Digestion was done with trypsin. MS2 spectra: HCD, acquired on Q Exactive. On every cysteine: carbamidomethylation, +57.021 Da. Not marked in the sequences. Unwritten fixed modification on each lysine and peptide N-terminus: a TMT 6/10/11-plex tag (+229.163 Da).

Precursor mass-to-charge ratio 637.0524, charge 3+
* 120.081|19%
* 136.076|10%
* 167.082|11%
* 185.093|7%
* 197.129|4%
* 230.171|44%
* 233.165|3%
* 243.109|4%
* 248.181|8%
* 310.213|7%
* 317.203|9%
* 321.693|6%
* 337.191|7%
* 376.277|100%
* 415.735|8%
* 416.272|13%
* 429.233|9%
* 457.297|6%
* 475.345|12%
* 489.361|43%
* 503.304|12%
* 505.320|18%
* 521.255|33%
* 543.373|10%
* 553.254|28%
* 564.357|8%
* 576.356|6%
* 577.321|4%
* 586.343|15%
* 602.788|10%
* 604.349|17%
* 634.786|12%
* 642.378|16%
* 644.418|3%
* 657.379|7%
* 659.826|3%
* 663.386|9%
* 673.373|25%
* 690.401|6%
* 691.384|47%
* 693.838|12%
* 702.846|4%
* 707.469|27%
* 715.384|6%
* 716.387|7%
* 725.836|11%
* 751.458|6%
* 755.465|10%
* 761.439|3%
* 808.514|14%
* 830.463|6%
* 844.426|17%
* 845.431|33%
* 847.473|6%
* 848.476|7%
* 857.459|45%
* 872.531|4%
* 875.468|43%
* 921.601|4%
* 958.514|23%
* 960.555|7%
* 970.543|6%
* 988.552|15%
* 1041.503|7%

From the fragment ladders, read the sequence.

Since the precursor at m/z 637.0524 has charge 3+, its neutral mass is 1908.135 Da.

Series: y; read from: C-terminus; start: water plus a proton (19.018):
y1 376.277: +357.259 = K(+229.16)
y2 489.361: +113.084 = L/I
y4 707.469: +218.108 = maybe A + F; order not shown
y5 808.514: +101.045 = T
y6 921.601: +113.087 = L/I
The whole peptide (MH+) lies 987.54 above the last y ion, matching a gap (residues unknown)

The b ions, taken from the N-terminus, build up from a proton (1.007):
b1 317.203: +316.196 = S with the terminal +229.16
b2 416.272: +99.069 = V
b3 503.304: +87.032 = S
b4 604.349: +101.045 = T
b5 691.384: +87.035 = S
b7 875.468: +184.084 = maybe P + S; order not shown
b8 988.552: +113.084 = L/I

These steps get as far as SVSTS{184.084}LLT{218.108}LK, leaving the gaps open. Mass does not tell L from I, so L stands for either.

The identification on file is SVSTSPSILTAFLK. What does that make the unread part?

Gap 184.084 -> PS (184.085)
Gap 218.108 -> AF (218.106)
Peptide mass: 1908.134 Da (calculated).

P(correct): 0.99
Ion assignments: 120.081 [imm F] | 167.082 [int(SP-H2O)] | 185.093 [int(SP)] | 230.171 [tag ion] | 317.203 [b1] | 376.277 [y1] | 416.272 [b2] | 489.361 [y2] | 503.304 [b3] | 576.356 [a4] | 586.343 [b4-H2O] | 604.349 [b4] | 663.386 [a5] | 673.373 [b5-H2O] | 691.384 [b5] | 707.469 [y4] | 808.514 [y5] | 847.473 [a7] | 857.459 [b7-H2O] | 875.468 [b7] | 921.601 [y6] | 960.555 [a8] | 970.543 [b8-H2O] | 988.552 [b8]